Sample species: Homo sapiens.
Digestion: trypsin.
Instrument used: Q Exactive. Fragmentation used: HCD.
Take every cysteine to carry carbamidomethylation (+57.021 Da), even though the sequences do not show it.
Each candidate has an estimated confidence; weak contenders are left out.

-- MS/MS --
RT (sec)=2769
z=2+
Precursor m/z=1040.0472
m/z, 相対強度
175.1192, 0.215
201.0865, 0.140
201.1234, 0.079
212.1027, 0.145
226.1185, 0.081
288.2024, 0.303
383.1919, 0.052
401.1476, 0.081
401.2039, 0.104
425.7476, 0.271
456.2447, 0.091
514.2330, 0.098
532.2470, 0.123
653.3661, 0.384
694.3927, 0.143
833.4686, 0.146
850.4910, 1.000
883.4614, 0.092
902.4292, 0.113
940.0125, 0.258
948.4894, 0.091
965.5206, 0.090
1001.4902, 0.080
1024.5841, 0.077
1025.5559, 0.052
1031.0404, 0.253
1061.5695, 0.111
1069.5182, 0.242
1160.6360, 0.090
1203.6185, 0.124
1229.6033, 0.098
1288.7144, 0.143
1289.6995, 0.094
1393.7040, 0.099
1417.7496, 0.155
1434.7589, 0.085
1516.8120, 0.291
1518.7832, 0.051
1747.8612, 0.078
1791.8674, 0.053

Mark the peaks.
y(1) 175.1192 | b(2) 201.0865 | int. IS 201.1234 | b(4)-H2O 383.1919 | b(4) 401.2039 | b(5)-H2O 514.2330 | b(5) 532.2470 | y(12)++ 653.3661 | y(7)-NH3 833.4686 | y(7) 850.4910 | y(16)++ 883.4614 | b(9) 902.4292 | y(17)++ 940.0125 | y(8)-NH3 948.4894 | y(8) 965.5206 | b(10) 1001.4902 | prec-H2O++ 1031.0404 | y(9)-NH3 1061.5695 | y(10)-NH3 1160.6360 | b(12) 1229.6033 | y(12)-NH3 1288.7144 | y(13)-NH3 1417.7496 | y(13) 1434.7589

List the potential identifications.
{"AEISMLEGAVLDIRYGVSR": "99%"}

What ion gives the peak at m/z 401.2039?
The signal at m/z 401.2039 is annotated b(4): the first 4 residues (AEIS), charge 1+.

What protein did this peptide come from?
Glutathione S-transferase class-mu 26 kDa isozyme (P08515, Schistosoma japonicum), residues 90 to 108.

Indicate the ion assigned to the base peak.
At m/z 850.4910: y(7), corresponding to the last 7 residues (IRYGVSR), charge 1+.

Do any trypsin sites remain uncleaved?
Yes: after R14 (1 in all).